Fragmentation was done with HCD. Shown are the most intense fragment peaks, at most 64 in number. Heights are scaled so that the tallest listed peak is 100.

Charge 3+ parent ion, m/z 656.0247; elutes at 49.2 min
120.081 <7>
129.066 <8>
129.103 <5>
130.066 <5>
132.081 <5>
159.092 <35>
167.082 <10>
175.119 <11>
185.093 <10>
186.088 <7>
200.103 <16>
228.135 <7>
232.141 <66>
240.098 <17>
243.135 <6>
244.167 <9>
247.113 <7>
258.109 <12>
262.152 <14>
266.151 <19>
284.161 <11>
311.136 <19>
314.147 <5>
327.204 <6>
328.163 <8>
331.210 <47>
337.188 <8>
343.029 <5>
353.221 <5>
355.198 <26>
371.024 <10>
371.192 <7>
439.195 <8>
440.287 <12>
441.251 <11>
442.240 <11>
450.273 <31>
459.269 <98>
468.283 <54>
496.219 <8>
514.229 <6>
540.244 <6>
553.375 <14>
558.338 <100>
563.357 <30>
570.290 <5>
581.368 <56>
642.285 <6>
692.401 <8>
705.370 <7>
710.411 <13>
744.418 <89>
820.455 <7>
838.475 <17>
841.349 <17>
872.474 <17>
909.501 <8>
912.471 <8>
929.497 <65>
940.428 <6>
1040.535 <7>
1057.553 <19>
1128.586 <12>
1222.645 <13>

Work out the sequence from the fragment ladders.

For precursor m/z 656.0247 and charge 3+: neutral mass 1965.052 Da.

y series, read from the C-terminus, starting from water plus a proton (19.018):
y1 175.119: +156.101 = R
y2 232.141: +57.022 = G
y3 331.210: +99.069 = V
y4 459.269: +128.059 = Q
y5 558.338: +99.069 = V
y6 744.418: +186.080 = W
y7 872.474: +128.056 = Q
y8 929.497: +57.023 = G
y9 1057.553: +128.056 = Q
y10 1128.586: +71.033 = A
Final y -> MH+: 837.47 = residues not identified by this step

b fragments, read from the N-terminus, starting with one proton (1.007):
b2 185.093: +184.086 = perhaps P + S (order unknown)
b3 284.161: +99.068 = V
b4 355.198: +71.037 = A
b5 468.283: +113.085 = L/I
b6 581.368: +113.085 = L/I
b7 710.411: +129.043 = maybe E
b8 838.475: +128.064 = Q
b9 909.501: +71.026 = A
b(n) 1222.645: +313.144 = residues not identified by this step

Combined: [184.086]VALL[129.043]QAQGQWVQVGR. These steps give only the mass of each gap. Leu and Ile weigh the same, so both are written L.

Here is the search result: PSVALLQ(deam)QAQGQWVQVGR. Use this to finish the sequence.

Gap 184.086 -> PS (184.085)
Gap 129.043 -> Q(deam) (129.043)
Total: 1965.043 Da calculated, 1965.052 Da from the precursor.

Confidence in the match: near certain
Peak identities:
W immonium: 159.092
b2-H2O: 167.082
y1: 175.119
b2: 185.093
internal QG: 186.088
internal QA: 200.103
internal VQ: 228.135
y2: 232.141
internal LQ(deam): 243.135
internal Q(deam)Q: 258.109
b3-H2O: 266.151
b3: 284.161
internal QGQ: 314.147
a4: 327.204
internal QAQ: 328.163
y3: 331.210
b4-H2O: 337.188
b4: 355.198
internal LQ(deam)Q: 371.192
a5: 440.287
y4-NH3: 442.240
b5-H2O: 450.273
y4: 459.269
b5: 468.283
a6: 553.375
y5: 558.338
b6-H2O: 563.357
b6: 581.368
b7-H2O: 692.401
b7: 710.411
y6: 744.418
b8-H2O: 820.455
b8: 838.475
y7: 872.474
b9: 909.501
y8-NH3: 912.471
y8: 929.497
y9-NH3: 1040.535
y9: 1057.553
y10: 1128.586
b12: 1222.645